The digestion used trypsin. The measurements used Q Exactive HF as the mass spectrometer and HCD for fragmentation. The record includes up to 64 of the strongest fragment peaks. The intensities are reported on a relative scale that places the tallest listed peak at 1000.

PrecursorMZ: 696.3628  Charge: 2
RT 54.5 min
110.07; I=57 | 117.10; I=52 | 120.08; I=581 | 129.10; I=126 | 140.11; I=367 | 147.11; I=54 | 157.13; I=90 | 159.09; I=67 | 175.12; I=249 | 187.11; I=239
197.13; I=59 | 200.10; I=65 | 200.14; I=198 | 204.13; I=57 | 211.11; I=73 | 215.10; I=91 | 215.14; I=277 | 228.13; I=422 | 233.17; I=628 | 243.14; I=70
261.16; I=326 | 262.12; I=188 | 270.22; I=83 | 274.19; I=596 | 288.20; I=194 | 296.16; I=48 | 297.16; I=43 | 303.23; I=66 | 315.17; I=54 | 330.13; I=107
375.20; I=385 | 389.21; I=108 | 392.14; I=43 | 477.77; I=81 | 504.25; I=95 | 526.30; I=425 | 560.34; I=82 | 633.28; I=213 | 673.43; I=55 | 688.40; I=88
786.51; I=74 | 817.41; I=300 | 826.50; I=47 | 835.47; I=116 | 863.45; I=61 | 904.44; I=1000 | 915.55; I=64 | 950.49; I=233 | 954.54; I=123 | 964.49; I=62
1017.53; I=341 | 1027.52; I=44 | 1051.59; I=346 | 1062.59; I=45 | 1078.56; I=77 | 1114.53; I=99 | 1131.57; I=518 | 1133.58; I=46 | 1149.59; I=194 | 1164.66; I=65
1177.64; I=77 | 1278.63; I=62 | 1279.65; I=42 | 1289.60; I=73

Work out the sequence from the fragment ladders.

For the precursor at m/z 696.3628 in charge state 2+, the neutral mass is 1390.711 Da.

y ions in order from the C-terminus, measured from water plus a proton (19.018):
y1 175.12: +156.10 = R
y2 274.19: +99.07 = V
y3 389.21: +115.02 = D
y5 633.28: +244.07 = a gap consistent with D + E, or M(+15.99) + P
y ion 817.41: +184.13 = a gap consistent with A + L/I
y ion 904.44: +87.03 = S
y ion 1017.53: +113.09 = L/I
y ion 1131.57: +114.04 = N
y ion 1278.63: +147.06 = F
From the final y ion to the full peptide (MH+): 113.09 = L/I

b series, read from the N-terminus, starting from a proton (1.007):
b2 261.16: +260.15 = a gap consistent with F + L/I
b3 375.20: +114.04 = N

Reading, N- to C-terminus: LFNLS[gap 184.13][gap 244.07]DVR (unresolved stretches are given as masses). L = Leu or Ile.

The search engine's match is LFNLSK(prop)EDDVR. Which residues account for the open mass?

K(prop) accounts for the 184.13 gap (calc. 184.121).
ED accounts for the 244.07 gap (calc. 244.070).
Calculated mass 1390.709 Da; observed 1390.711 Da.

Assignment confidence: fairly confident, 90%
Peak assignments: {"Imm-F": 120.08, "y1": 175.12, "int. DV-CO": 187.11, "int. NL-CO": 200.14, "int. DV": 215.10, "int. NL": 228.13, "a2": 233.17, "b2": 261.16, "int. FN": 262.12, "y2": 274.19, "int. NLS-H2O": 297.16, "int. NLS": 315.17, "int. DDV": 330.13, "b3": 375.20, "y3": 389.21, "y5": 633.28, "y6": 817.41, "y7": 904.44, "y8": 1017.53, "y9-NH3": 1114.53, "y9": 1131.57, "y10": 1278.63}